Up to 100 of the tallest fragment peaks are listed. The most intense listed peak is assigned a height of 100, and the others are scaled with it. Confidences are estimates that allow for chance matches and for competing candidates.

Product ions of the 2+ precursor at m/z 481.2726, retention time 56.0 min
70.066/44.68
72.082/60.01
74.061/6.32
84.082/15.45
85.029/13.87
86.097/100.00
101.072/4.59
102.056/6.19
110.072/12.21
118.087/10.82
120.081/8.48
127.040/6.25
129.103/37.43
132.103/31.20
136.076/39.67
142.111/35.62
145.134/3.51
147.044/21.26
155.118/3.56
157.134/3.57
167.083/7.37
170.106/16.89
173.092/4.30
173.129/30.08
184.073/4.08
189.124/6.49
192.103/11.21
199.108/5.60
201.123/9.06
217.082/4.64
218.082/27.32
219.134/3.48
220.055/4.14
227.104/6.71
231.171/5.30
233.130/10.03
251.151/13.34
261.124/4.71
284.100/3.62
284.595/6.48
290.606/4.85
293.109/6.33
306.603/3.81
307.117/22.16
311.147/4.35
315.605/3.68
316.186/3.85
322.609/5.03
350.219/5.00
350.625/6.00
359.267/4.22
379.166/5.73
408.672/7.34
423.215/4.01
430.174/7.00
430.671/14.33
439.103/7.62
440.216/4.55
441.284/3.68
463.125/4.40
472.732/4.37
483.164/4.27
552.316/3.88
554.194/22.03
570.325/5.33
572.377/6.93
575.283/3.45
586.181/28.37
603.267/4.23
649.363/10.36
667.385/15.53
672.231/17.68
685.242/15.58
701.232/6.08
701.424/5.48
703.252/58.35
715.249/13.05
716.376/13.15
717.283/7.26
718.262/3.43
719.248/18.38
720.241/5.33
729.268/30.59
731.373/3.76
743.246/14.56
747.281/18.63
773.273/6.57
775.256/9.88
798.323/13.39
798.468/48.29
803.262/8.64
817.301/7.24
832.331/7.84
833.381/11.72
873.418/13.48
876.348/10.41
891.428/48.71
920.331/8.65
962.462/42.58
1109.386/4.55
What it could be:
* YPEGGVKVL [confident, 99%]
Modified residues: none; Theoretical neutral mass: 960.5280 Da; Precursor mass error: +2.7 ppm; Matched intensity: 29%; Bonds covered: 6 of 8; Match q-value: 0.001; Precursor neutral mass: 960.531 Da; Order taken from the database: G4-V6
Fragment assignments: imm P = 70.066, imm V = 72.082, imm K-NH3 = 84.082, imm L/I = 86.097, imm E = 102.056, y(1) = 132.103, imm Y = 136.076, y(2) = 231.171, a(2) = 233.130, b(2) = 261.124, y(3) = 359.267, PEGGV internal = 440.216, y(6) = 572.377, y(7) = 701.424, b(7) = 731.373, y(8) = 798.468

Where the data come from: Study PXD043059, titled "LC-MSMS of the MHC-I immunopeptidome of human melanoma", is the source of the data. Sample species: Homo sapiens. Recorded for this sample: extract: MHC class I immunoprecipitated peptides. No protease digestion was performed before the peptides were measured. Instrument = orbitrap.